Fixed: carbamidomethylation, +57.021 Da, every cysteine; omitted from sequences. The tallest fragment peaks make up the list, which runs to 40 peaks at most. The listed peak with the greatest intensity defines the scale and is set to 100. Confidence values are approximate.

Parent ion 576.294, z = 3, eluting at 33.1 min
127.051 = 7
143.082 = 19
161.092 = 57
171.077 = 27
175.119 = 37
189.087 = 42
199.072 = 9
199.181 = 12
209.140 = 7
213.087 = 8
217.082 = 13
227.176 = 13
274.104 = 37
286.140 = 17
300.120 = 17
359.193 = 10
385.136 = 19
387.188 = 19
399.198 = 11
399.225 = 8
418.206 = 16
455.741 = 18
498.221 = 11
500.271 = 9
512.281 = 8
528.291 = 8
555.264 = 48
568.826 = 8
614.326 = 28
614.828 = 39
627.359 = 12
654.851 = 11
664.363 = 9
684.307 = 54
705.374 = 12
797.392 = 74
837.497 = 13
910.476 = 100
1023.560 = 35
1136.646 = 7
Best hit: TSETGDLILLEHQDR, probability 0.99
Mods: none
Formula: C72H119N21O28
Calculated mass: 1725.8533 Da
Explained intensity: 78%
Bond coverage: 11 of 14
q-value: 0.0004
Protein: RNA polymerase subunit sigma-24 (NITINOP_1532, A0A0S4KVU3)
Position in protein: 254-268
Protein's organism: Candidatus Nitrospira
Observed mass: 1725.860 Da
Stretches of unproven order: T1-S2, G5-D6, Q13-D14
Peak assignments: 161.092 = a2, 171.077 = b2-H2O, 175.119 = y1, 189.087 = b2, 199.072 = int. SE-H2O, 199.181 = int. LI-CO, 217.082 = int. SE, 227.176 = int. LI, 274.104 = int. TGD, 286.140 = int. GDL, 300.120 = b3-H2O, 387.188 = int. TGDL, 399.198 = y6^2, 399.225 = int. GDLI, 418.206 = y3, 455.741 = y7^2, 512.281 = y8^2, 555.264 = y4, 568.826 = y9^2, 654.851 = y11^2, 684.307 = y5, 705.374 = y12^2, 797.392 = y6, 910.476 = y7, 1023.560 = y8, 1136.646 = y9

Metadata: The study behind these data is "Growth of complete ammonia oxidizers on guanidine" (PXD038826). organism=Candidatus Nitrospira inopinata. Proteins were digested with trypsin. For these measurements the instrument was Q Exactive HF and fragmentation was done by HCD.